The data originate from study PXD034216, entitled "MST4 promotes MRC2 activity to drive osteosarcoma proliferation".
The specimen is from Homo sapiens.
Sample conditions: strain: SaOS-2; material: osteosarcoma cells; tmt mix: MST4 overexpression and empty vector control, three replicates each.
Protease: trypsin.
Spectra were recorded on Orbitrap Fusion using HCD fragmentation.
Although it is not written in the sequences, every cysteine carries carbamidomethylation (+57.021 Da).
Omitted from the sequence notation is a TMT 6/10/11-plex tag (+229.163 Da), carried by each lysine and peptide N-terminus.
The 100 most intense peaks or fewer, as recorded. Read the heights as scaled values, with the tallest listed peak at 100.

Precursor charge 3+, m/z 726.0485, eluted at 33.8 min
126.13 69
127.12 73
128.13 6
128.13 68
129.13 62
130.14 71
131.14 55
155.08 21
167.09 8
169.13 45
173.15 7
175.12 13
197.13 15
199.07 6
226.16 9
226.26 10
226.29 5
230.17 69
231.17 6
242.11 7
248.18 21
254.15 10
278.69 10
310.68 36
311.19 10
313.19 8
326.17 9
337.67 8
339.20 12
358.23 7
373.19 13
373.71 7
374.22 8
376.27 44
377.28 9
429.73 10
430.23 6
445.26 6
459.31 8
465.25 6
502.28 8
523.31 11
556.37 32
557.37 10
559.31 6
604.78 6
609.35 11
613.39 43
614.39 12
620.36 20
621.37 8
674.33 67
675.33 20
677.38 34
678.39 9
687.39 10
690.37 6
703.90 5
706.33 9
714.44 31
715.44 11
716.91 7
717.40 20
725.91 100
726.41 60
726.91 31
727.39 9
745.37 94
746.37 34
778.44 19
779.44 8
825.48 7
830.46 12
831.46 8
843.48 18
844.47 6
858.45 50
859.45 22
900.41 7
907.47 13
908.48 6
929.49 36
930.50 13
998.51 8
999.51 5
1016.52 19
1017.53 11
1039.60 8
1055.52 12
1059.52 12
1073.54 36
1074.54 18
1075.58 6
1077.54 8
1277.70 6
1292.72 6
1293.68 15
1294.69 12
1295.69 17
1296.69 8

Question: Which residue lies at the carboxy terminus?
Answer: Lysine, K.

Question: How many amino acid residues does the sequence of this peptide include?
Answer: Residue count: 18.

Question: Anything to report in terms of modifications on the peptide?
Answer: Yes, modified as follows: oxidation on M17.

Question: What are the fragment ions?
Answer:
376.27 y1 +K
523.31 y2 +M[+15.9949]
620.36 y3 +P
310.68 y3++
677.38 y4 +G
339.20 y4++
778.44 y5 +T
907.47 y6 +E
502.28 b3 +SGQ
559.31 b4 +G
674.33 b5 +D
745.37 b6 +A
858.45 b7 +L
929.49 b8 +A
1016.52 b9 +S
1073.54 b10 +G
459.31 y2-CH4SO
556.37 y3-CH4SO
278.69 y3-CH4SO++
613.39 y4-CH4SO
714.44 y5-CH4SO
843.48 y6-CH4SO
1039.60 y8-CH4SO
998.51 b9-H2O
830.46 a7
155.08 GP internal
169.13 PV-CO internal
197.13 PV internal
242.11 SGP internal
254.15 GPV internal
326.17 PVE internal
230.17 cleaved tag
126.13 reporter ion
127.12 reporter ion
128.13 reporter ion
128.13 reporter ion
129.13 reporter ion
130.14 reporter ion
131.14 reporter ion
231.17 cleaved tag iso1
311.19 y3++ iso1
377.28 y1 iso1
557.37 y3-CH4SO iso1
614.39 y4-CH4SO iso1
621.37 y3 iso1
675.33 b5 iso1
678.39 y4 iso1
715.44 y5-CH4SO iso1
746.37 b6 iso1
779.44 y5 iso1
831.46 a7 iso1
844.47 y6-CH4SO iso1
859.45 b7 iso1
908.48 y6 iso1
930.50 b8 iso1
999.51 b9-H2O iso1
1017.53 b9 iso1
1074.54 b10 iso1

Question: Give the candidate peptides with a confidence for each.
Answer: SGQGDALASGPVETGPM[+15.9949]K
How sure: 99%

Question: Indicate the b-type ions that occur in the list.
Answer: b3, b4, b5, b6, b7, b8, b9 and b10.

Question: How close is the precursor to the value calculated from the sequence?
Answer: Expected m/z 726.0489; deviation -0.5 ppm.

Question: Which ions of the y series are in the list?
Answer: y1, y2, y3, y4, y5 and y6.

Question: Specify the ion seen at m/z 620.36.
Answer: m/z 620.36 represents y3, namely the last 3 residues (PMK), charge 1+.